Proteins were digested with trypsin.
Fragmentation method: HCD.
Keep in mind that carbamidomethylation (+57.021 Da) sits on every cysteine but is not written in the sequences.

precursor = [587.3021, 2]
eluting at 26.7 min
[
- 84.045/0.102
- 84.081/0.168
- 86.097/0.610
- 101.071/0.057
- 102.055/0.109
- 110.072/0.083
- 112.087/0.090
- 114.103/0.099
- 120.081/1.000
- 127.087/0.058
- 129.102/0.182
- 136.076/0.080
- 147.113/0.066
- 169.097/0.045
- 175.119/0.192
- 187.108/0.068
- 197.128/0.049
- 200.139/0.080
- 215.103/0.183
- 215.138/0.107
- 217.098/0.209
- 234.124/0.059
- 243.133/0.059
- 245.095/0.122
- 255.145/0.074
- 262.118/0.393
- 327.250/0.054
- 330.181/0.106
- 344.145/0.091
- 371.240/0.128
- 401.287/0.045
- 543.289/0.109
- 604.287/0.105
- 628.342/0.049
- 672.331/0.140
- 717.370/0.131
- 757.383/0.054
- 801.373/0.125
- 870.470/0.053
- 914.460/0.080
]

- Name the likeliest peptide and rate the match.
  VDEIITCAPR
Estimated confidence: confident

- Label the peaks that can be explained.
  y1 +R	175.119
y5	604.287
y6 +I	717.370
b2 +VD	215.103
b3 +E	344.145
y2-NH3	255.145
a2	187.108
Imm-E-H2O	84.045
Imm-L/I	86.097
Imm-E	102.055
Imm-R-NH3	112.087

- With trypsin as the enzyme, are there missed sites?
  None present.